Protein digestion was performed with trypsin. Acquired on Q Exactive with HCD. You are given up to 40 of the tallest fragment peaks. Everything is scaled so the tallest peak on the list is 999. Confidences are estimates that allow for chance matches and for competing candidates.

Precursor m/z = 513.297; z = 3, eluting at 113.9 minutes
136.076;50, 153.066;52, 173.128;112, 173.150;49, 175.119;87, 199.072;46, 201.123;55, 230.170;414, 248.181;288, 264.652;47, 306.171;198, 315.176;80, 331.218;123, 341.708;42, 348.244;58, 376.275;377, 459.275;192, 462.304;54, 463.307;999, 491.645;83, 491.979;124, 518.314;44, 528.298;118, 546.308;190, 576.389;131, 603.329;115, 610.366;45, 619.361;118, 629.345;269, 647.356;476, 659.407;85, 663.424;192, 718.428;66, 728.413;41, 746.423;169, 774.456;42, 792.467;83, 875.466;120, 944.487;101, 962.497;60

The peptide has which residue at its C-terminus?
Lysine [K].

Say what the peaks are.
[(376.275, "y1"), (463.307, "y2"), (576.389, "y3"), (663.424, "y4"), (792.467, "y5"), (331.218, "b1"), (459.275, "b2"), (546.308, "b3"), (647.356, "b4"), (746.423, "b5"), (875.466, "b6"), (962.497, "b7"), (774.456, "y5-H2O"), (528.298, "b3-H2O"), (629.345, "b4-H2O"), (728.413, "b5-H2O"), (944.487, "b7-H2O"), (518.314, "a3"), (619.361, "a4"), (718.428, "a5"), (173.128, "internal TV-CO"), (201.123, "internal TV"), (230.170, "whole tag")]

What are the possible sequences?
[+229.1629]-TQSTVESLSK[+229.1629]
Reliability: near certain

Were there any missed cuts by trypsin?
No, none.